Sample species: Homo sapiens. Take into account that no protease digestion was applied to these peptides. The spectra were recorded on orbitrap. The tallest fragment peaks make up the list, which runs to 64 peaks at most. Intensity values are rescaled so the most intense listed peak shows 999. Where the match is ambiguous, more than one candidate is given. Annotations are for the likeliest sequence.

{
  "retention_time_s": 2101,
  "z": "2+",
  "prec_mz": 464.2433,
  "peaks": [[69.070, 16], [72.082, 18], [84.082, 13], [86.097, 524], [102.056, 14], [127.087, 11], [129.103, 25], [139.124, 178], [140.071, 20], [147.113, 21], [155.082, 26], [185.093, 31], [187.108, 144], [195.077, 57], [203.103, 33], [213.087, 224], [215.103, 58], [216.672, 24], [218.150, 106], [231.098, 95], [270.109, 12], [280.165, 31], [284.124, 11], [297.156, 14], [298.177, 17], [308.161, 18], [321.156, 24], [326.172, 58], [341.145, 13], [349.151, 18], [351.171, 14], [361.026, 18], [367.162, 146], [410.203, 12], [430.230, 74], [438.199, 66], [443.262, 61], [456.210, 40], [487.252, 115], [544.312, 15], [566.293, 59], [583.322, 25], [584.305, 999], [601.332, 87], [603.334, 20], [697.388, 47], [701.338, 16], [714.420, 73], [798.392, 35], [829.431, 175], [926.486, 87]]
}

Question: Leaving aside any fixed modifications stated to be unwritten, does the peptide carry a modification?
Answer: No modification to report.

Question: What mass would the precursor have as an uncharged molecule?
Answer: The expression (m/z − 1.00728) × 2 evaluates to 926.472 Da.

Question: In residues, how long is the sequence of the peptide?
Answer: A total of 9 residues.

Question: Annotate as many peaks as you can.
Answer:
* 84.08 = imm(K-NH3)
* 86.10 = imm(L/I)
* 102.06 = a1
* 127.09 = int(PG-CO)
* 129.10 = y1-H2O
* 147.11 = y1
* 155.08 = int(PG)
* 203.10 = a2
* 213.09 = b2-H2O
* 218.15 = y2
* 231.10 = b2
* 270.11 = int(GPD)
* 284.12 = int(PDA)
* 326.17 = b3-H2O
* 341.15 = int(GPDA)
* 367.16 = int(PGPD)
* 430.23 = y4
* 438.20 = int(PGPDA)
* 487.25 = y5
* 566.29 = y6-H2O
* 584.31 = y6
* 697.39 = y7

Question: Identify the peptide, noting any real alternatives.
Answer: ETIPGPDAK (99%)

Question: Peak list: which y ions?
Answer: y1, y2, y4, y5, y6 and y7.

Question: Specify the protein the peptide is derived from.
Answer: Ribonuclease H2 subunit C (RNASEH2C, Q8TDP1), residues 135 to 143.

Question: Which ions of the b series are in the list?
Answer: b2.

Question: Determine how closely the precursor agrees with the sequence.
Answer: Calculation gives m/z 464.2427, hence an error of +1.2 ppm.